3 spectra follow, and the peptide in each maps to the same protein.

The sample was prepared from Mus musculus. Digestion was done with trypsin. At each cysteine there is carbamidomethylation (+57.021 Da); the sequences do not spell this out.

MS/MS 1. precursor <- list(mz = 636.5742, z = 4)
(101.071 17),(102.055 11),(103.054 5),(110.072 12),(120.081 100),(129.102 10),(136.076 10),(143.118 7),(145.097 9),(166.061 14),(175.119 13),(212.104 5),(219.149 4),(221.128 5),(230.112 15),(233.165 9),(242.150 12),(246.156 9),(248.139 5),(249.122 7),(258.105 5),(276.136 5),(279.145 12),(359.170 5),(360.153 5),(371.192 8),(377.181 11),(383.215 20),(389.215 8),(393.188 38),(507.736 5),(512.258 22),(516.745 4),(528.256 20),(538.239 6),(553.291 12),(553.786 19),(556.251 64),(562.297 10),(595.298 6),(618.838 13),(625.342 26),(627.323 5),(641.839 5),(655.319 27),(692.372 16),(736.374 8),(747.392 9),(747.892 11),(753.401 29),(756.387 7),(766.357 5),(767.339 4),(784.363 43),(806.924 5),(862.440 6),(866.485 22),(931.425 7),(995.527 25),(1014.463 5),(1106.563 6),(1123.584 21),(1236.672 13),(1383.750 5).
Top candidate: [Formyl]-HLNYVEFTQFLQELQLEHAR
Est. probability: 0.90
Peak annotations:
ion	m/z
y1	175.119
y2	246.156
y3	383.215
y4	512.258
y5	625.342
y6	753.401
y7	866.485
y8	995.527
y9	1123.584
y9(2+)	562.297
y10	1236.672
y10(2+)	618.838
y11	1383.750
y11(2+)	692.372
y13(2+)	806.924
b1	166.061
b2	279.145
b3	393.188
b4	556.251
b5	655.319
b6	784.363
b7	931.425
b8(2+)	516.745
y6-NH3	736.374
y9-NH3	1106.563
y9-H2O(2+)	553.291
y9-NH3(2+)	553.786
y12-H2O(2+)	747.392
y12-NH3(2+)	747.892
b4-H2O	538.239
b6-H2O	766.357
b6-NH3	767.339
b8-H2O	1014.463
b8-H2O(2+)	507.736
a4	528.256
a5	627.323
internal TQ-H2O	212.104
internal FT-CO	221.128
internal TQ	230.112
internal LQ	242.150
internal QF-CO	248.139
internal FT	249.122
internal QF	276.136
internal LQE	371.192
internal NYV	377.181
internal QFL	389.215
immonium Q	101.071
immonium E	102.055
immonium H	110.072
immonium F	120.081
immonium Y	136.076

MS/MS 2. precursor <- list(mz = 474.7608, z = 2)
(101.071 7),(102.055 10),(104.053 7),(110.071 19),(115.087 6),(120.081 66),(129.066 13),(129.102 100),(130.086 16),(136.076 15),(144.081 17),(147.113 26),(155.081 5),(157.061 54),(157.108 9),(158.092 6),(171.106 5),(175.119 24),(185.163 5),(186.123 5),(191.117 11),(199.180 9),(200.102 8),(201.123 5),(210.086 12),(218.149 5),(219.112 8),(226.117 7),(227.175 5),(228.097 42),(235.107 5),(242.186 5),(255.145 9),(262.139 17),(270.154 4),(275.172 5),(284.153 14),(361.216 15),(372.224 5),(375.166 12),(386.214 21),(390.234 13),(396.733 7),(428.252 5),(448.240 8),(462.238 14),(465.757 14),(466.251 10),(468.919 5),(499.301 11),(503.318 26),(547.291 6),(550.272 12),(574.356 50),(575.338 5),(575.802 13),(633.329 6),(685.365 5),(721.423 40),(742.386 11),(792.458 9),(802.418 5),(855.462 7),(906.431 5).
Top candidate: [Formyl]-QAFALKDK
Est. probability: 0.90
Peak annotations:
ion	m/z
y1	147.113
y2	262.139
y3	390.234
y4	503.318
y5	574.356
y6	721.423
y6(2+)	361.216
y7	792.458
y7(2+)	396.733
b1	157.061
b2	228.097
b3	375.166
y1-H2O	129.102
y1-NH3	130.086
y3-H2O	372.224
b2-H2O	210.086
a1	129.066
a2	200.102
p-H2O(2+)	465.757
p-NH3(2+)	466.251
internal AF-CO	191.117
internal AF	219.112
internal LK	242.186
internal ALKD	428.252
immonium Q	101.071
immonium F	120.081

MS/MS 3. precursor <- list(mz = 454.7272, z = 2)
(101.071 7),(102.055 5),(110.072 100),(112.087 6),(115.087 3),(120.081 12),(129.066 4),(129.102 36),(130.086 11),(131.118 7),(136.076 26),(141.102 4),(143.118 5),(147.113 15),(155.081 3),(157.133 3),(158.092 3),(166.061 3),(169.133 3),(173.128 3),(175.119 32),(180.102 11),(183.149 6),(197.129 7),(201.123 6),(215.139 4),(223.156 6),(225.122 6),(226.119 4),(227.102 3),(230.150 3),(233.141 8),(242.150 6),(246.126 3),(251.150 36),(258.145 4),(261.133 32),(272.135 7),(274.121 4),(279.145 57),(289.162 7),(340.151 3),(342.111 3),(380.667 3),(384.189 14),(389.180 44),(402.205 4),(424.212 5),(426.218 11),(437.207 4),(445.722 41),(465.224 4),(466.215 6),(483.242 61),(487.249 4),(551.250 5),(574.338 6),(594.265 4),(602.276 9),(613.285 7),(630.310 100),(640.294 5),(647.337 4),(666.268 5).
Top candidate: [Formyl]-LHFGHNR
Est. probability: 0.90
Peak annotations:
ion	m/z
y1	175.119
y2	289.162
y5	630.310
y6(2+)	384.189
b2	279.145
b3	426.218
y1-NH3	158.092
y2-NH3	272.135
y4-NH3	466.215
y5-NH3	613.285
b2-H2O	261.133
b4-H2O	465.224
a2	251.150
p-H2O(2+)	445.722
immonium H	110.072
immonium R-NH3	112.087
immonium F	120.081

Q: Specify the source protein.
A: Electrogenic aspartate/glutamate antiporter SLC25A12, mitochondrial (Slc25a12, Q8BH59).

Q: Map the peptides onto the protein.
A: LHFGHNR (135-141), HLNYVEFTQFLQELQLEHAR (144-163), QAFALKDK (164-171).

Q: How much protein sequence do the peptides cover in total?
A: 5% of the sequence (35 out of 677 residues).